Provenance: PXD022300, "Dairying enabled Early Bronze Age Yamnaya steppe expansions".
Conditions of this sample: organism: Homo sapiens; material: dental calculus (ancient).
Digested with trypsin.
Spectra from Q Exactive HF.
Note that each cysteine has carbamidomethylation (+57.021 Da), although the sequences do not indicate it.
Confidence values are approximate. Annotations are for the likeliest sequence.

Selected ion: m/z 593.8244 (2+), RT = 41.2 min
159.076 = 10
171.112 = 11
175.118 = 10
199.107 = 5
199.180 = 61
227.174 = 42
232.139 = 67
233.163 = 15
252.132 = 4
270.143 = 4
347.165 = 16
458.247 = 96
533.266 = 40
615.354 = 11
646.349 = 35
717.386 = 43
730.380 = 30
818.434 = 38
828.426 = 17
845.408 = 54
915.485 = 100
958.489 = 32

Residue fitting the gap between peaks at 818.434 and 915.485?
Taking the difference yields 97.051, in agreement with proline (P), residue mass 97.053.

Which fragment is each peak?
m/z 175.118: y1+ +R
m/z 232.139: y2+ +G
m/z 347.165: y3+ +N[+0.9840]
m/z 533.266: y5+ +SV
m/z 646.349: y6+ +L
m/z 717.386: y7+ +A
m/z 818.434: y8+ +T
m/z 915.485: y9+ +P
m/z 458.247: y9++
m/z 159.076: b2+ +TG
m/z 171.112: internal GL
m/z 199.107: internal PT
m/z 252.132: internal PTA-H2O
m/z 270.143: internal PTA

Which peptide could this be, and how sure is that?
TGLPTALSVN[+0.9840]GR
Estimated confidence: 0.99

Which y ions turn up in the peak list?
y1, y2, y3, y5, y6, y7, y8 and y9.